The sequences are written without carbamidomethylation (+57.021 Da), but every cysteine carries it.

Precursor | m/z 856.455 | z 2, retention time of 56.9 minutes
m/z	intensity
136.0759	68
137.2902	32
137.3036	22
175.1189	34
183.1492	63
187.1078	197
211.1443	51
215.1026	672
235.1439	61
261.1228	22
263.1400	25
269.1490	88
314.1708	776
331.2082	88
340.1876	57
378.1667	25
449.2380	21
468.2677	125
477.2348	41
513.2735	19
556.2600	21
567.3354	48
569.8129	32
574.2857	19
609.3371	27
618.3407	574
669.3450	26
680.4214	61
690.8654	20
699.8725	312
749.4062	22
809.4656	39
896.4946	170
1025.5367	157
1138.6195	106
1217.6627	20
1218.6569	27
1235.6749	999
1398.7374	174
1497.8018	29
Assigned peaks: 175.1189 [y1]; 331.2082 [y3]; 468.2677 [y4]; 567.3354 [y5]; 680.4214 [y6]; 809.4656 [y7]; 896.4946 [y8]; 1025.5367 [y9]; 513.2735 [y9(2+)]; 1138.6195 [y10]; 569.8129 [y10(2+)]; 1235.6749 [y11]; 618.3407 [y11(2+)]; 1398.7374 [y12]; 699.8725 [y12(2+)]; 1497.8018 [y13]; 749.4062 [y13(2+)]; 215.1026 [b2]; 314.1708 [b3]; 477.2348 [b4]; 574.2857 [b5]; 1217.6627 [y11-18]; 1218.6569 [y11-17]; 609.3371 [y11-18(2+)]; 690.8654 [y12-18(2+)]; 187.1078 [a2]; 449.2380 [a4]; 183.1492 [internal PL-28]; 211.1443 [internal PL]; 235.1439 [internal VY-28]; 261.1228 [internal YP]; 263.1400 [internal VY]; 340.1876 [internal PLE]; 556.2600 [internal PLESE]; 669.3450 [internal PLESEL]; 136.0759 [imm Y]
Proposed peptide: DVVYPLESELVHGVR
P(correct): 99%
Calculated mass: 1710.8941 Da
Explained intensity: 97%
Bond coverage: 12 of 14
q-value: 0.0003
From protein: Uncharacterized protein (PSYICH_LOCUS1754, A0A9P0CJC7)
Location: 185-199
Protein's organism: Psylliodes chrysocephalus

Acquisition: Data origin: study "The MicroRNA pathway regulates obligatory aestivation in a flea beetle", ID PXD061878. Species: Psylliodes chrysocephalus. Peptides were generated by digestion with trypsin. Setup: Q Exactive, HCD.